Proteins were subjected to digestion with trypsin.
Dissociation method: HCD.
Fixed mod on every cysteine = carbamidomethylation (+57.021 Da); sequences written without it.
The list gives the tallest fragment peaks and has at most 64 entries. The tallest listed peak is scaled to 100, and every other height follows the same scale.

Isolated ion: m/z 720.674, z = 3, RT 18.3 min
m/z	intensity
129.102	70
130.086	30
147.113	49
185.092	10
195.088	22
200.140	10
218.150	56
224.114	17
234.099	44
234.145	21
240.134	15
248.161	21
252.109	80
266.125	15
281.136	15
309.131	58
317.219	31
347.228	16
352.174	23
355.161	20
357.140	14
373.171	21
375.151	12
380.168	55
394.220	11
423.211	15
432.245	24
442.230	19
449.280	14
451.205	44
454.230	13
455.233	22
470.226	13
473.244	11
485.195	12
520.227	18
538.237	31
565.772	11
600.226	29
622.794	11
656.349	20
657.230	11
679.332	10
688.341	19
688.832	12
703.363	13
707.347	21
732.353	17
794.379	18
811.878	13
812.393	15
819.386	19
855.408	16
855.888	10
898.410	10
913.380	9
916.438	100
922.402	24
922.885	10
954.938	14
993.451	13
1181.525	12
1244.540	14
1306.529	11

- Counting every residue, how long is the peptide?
  The peptide is 24 residues long.

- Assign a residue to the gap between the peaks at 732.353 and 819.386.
  For a gap of 87.033, the match is serine (S), with residue mass 87.032.

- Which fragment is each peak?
  147.113 -> y1 +K, 218.150 -> y2 +A, 317.219 -> y3 +V, 432.245 -> y4 +D, 732.353 -> y8, 819.386 -> y9 +S, 916.438 -> y10 +P, 855.408 -> y18++, 252.109 -> b3 +GGH, 309.131 -> b4 +G, 380.168 -> b5 +A, 451.205 -> b6 +A, 538.237 -> b7 +S, 622.794 -> b14++, 922.402 -> b21++, 129.102 -> y1-H2O, 130.086 -> y1-NH3, 200.140 -> y2-H2O, 234.099 -> b3-H2O, 520.227 -> b7-H2O, 855.888 -> b20-H2O++, 224.114 -> a3, 281.136 -> a4, 352.174 -> a5, 423.211 -> a6, 185.092 -> int. SP, 195.088 -> int. GH, 266.125 -> int. HGA, 394.220 -> int. KGAH, 442.230 -> int. PSEK

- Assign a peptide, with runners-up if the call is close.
  GGHGAASPSEKGAHPSGGADDVAK
Certainty: firm

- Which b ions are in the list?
  b3, b4, b5, b6, b7, b14 and b21.

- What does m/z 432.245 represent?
  It is y4 at m/z 432.245: the last 4 residues (DVAK), charge 1+.

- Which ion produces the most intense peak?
  m/z 916.438 is identified as y10, representing the last 10 residues (PSGGADDVAK), charge 1+.